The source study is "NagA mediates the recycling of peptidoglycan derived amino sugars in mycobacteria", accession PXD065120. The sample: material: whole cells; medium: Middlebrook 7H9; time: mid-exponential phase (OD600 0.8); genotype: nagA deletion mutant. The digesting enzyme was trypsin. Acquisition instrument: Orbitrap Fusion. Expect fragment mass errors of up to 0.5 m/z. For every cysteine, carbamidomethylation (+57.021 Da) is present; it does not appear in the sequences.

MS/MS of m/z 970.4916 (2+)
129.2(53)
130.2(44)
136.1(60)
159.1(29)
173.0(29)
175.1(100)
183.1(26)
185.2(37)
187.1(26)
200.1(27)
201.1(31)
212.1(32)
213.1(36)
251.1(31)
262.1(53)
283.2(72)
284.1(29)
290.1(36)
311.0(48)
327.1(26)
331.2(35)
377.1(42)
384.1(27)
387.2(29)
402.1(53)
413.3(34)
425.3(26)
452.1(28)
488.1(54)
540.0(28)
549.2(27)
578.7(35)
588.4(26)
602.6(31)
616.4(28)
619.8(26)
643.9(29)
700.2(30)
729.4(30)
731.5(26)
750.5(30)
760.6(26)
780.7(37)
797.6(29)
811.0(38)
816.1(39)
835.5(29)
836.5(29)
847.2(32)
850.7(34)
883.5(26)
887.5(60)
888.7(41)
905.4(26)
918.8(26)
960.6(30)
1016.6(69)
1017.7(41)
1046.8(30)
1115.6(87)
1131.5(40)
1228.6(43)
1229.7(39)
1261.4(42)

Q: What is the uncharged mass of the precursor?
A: 1938.969 Da, calculated as (m/z − 1.00728) × 2.

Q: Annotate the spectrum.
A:
y_1	175.1
y_10	1115.6
a_2	283.2
y_9	1016.6
y_8	887.5
b_2	311.0
y_11	1228.6
y_8 13C	888.7
y_9 13C	1017.7
y_11 13C	1229.7
y_2	290.1
y_6	729.4
b_4	540.0
y_5	616.4
y_10-H2O++	549.2
b_3	425.3
b_16++	883.5

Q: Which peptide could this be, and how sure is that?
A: YFNDGDIVEGTIVKVDR
Match confidence: confident